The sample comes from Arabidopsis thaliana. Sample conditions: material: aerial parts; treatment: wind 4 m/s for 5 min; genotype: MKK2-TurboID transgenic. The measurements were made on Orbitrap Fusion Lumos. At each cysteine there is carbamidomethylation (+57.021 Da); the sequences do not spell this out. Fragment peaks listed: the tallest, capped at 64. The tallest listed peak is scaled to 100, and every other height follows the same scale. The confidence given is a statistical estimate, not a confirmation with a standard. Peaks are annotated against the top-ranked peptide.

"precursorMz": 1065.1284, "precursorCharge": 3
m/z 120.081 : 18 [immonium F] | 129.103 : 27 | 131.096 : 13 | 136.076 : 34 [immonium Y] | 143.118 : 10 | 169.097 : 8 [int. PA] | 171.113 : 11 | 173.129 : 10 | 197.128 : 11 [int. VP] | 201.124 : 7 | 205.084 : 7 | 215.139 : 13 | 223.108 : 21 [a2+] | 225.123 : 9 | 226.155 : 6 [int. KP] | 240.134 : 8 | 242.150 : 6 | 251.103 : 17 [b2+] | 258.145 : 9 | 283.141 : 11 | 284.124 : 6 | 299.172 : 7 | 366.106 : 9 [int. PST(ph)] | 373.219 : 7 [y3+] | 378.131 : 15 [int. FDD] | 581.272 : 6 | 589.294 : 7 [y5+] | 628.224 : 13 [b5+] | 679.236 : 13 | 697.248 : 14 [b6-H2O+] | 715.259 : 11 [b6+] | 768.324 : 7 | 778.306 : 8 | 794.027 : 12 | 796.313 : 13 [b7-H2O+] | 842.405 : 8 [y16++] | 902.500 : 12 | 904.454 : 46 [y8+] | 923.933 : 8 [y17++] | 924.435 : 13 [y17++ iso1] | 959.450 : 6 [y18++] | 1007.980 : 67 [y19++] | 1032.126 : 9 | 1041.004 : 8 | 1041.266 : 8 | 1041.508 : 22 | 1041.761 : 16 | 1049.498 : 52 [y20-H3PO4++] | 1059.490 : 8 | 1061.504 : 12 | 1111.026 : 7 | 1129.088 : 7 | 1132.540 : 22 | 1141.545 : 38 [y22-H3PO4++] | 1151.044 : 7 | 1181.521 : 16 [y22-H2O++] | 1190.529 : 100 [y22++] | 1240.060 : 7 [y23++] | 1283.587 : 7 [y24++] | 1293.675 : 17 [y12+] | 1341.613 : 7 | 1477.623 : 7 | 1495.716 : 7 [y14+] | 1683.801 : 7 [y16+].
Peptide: SYFDDSVPST(ph)PAYSTSDFGGKPFASETPR, 0.90 or SYFDDSVPS(ph)TPAYSTSDFGGKPFASETPR, 0.05
The peaks do not settle the modification site.
PTMs: phosphorylation on T10 | Explained intensity: 63% | Bond coverage: 13 of 28 | Measured neutral mass: 3192.363 Da | Order not fixed by the main ion series: S1-Y2, F3-D5, P8-T10, S14-T15, S16-D17, F18-K21, P22-A24, S25-E26, T27-R29